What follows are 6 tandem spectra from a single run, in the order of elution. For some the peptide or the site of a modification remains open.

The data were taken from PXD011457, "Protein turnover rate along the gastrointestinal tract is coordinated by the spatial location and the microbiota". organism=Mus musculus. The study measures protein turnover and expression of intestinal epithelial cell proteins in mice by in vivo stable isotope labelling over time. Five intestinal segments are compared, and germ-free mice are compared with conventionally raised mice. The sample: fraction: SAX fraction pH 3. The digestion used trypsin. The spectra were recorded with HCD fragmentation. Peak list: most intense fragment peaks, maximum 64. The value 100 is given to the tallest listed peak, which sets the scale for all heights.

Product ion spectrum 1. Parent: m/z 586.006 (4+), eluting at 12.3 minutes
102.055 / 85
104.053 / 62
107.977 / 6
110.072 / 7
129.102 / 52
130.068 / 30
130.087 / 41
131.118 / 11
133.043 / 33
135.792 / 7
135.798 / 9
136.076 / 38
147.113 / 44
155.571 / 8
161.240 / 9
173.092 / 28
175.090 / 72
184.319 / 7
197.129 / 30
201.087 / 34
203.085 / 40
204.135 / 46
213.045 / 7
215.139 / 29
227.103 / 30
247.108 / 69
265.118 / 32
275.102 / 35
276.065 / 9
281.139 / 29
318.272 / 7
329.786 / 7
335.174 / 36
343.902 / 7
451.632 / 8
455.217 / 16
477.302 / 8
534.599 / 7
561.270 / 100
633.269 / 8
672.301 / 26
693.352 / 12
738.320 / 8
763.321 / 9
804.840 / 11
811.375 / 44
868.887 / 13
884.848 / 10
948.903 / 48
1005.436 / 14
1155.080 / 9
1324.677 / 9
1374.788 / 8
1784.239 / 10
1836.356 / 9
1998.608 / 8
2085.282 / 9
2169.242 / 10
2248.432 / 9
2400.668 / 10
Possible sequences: {"MAELC[+57.0215]DSPREQDSESRTSDK": "90%"}
Modified residues: carbamidomethylation on C5 | Formula: C90H149N29O40S2 | Explained intensity: 40% | Protein: Caspase-8 (Casp8, O89110)
Ion assignments: 102.055 imm(E), 104.053 imm(M), 129.102 y(1)-H2O+, 130.087 y(1)-NH3+, 133.043 imm(C(cam)), 147.113 y(1)+, 175.090 y(3)++, 203.085 b(2)+, 455.217 y(8)++, 693.352 y(6)+, 811.375 y(14)++, 868.887 y(15)++, 948.903 y(16)++, 1005.436 y(17)++

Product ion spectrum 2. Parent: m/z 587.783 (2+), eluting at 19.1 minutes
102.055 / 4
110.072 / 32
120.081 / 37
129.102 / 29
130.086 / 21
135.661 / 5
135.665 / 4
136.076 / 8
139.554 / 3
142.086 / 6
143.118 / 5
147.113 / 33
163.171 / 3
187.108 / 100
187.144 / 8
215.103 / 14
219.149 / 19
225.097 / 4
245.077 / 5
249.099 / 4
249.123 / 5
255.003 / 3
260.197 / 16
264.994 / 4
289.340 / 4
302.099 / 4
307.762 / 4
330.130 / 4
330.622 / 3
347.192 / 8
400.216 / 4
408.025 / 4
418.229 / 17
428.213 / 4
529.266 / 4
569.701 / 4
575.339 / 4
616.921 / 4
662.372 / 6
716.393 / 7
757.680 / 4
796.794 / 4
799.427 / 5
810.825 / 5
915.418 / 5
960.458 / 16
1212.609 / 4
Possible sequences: {"DVDEGLQAAEK": "99%"}
Modified residues: none | Formula: C48H79N13O21 | Explained intensity: 55% | Protein: Acetyl-CoA carboxylase 2 (Acacb, E9Q4Z2)
Ion assignments: 102.055 imm(E), 129.102 y(1)-H2O+, 130.086 y(1)-NH3+, 147.113 y(1)+, 187.108 a(2)+, 215.103 b(2)+, 245.077 DE internal, 302.099 DEG internal, 330.130 b(3)+, 347.192 y(3)+, 400.216 y(4)-H2O+, 418.229 y(4)+, 428.213 EGLQ internal, 529.266 y(5)-NH3+, 716.393 y(7)+, 960.458 y(9)+
Probably co-isolated: VFEHSSVELK (2+, m/z 587.81): 260.197 y(2)+, 575.339 y(5)+, 662.372 y(6)+, 799.427 y(7)+, 915.418 b(8)+

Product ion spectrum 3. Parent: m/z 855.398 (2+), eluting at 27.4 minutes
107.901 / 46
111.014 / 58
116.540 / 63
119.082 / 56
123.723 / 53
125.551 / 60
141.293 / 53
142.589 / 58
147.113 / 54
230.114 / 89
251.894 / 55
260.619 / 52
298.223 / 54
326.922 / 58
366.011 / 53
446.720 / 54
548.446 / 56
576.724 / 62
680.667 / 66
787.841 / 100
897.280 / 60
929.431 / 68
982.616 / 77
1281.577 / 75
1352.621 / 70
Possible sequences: {"TQQASQHIRFSEYD": "90%"}
Modified residues: none | Formula: C73H108N22O26 | Explained intensity: 19% | Protein: La-related protein 7 (Larp7, Q05CL8)
Ion assignments: 230.114 b(2)+, 929.431 y(7)+, 1281.577 y(10)+, 1352.621 y(11)+

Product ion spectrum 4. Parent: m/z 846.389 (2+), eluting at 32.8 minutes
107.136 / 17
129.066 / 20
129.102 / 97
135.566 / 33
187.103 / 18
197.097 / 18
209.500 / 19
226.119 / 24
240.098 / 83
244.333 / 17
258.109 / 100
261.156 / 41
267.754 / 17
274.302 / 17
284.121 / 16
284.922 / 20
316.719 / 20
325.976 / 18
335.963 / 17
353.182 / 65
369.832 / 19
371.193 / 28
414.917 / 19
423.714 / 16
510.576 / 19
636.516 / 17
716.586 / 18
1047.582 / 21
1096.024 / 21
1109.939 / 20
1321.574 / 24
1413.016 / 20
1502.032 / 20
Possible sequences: {"EQLLDC[+57.0215]KGEDGWNK": "60%"}
Ion assignments: 129.102 y(1)-H2O+, 240.098 b(2)-H2O+, 258.109 b(2)+, 261.156 y(2)+, 353.182 b(3)-H2O+, 371.193 b(3)+, 1321.574 y(11)+

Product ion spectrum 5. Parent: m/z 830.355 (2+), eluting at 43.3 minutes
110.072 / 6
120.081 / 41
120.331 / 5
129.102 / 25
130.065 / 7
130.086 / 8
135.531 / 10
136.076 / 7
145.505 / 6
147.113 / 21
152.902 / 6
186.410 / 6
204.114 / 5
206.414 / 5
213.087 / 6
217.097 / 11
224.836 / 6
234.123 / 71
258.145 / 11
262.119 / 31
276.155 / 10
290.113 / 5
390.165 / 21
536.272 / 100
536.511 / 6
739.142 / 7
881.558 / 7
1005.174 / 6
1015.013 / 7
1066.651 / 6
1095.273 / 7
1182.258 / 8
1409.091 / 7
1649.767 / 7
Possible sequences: {"NFSSTEDDIDPYEK": "90%"}
Modified residues: none | Formula: C71H102N16O30 | Explained intensity: 71% | Protein: AT-rich interactive domain-containing protein 4A (Arid4a, F8VPQ2)
Ion assignments: 120.081 imm(F), 129.102 y(1)-H2O+, 130.086 y(1)-NH3+, 136.076 imm(Y), 147.113 y(1)+, 213.087 DP internal, 234.123 a(2)+, 258.145 y(2)-H2O+, 262.119 b(2)+, 276.155 y(2)+, 390.165 PYE internal, 536.272 y(4)+

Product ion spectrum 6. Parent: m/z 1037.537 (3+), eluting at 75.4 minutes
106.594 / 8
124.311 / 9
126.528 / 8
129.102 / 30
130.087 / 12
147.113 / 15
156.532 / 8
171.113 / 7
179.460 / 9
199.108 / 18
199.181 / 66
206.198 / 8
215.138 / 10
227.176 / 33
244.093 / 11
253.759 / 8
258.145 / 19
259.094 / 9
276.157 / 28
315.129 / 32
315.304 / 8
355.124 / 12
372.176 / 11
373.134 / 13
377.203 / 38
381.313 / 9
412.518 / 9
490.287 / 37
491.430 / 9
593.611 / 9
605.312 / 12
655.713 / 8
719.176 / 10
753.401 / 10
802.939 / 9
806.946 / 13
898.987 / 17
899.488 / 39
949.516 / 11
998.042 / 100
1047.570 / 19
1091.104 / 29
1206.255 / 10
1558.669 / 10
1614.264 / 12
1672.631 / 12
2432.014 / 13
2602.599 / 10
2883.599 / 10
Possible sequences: {"LLEENEAMSVPTPSPAPVRSISTVDLTEK": "90%"}
Modified residues: none | Formula: C134H224N34O48S | Explained intensity: 70% | Protein: BAR/IMD domain-containing adapter protein 2-like 1 (Baiap2l1, Q9DBJ3)
Ion assignments: 129.102 y(1)-H2O+, 130.087 y(1)-NH3+, 147.113 y(1)+, 171.113 PT-CO internal, 199.108 PT internal, 199.181 a(2)+, 215.138 LT internal, 227.176 b(2)+, 244.093 EN internal, 258.145 y(2)-H2O+, 259.094 EE internal, 276.157 y(2)+, 315.129 NEA internal, 355.124 EEN-H2O internal, 372.176 LEE internal, 373.134 EEN internal, 377.203 y(3)+, 490.287 y(4)+, 605.312 y(5)+, 806.946 y(15)++, 898.987 y(17)++, 949.516 y(18)++, 998.042 y(19)++, 1047.570 y(20)++, 1091.104 y(21)++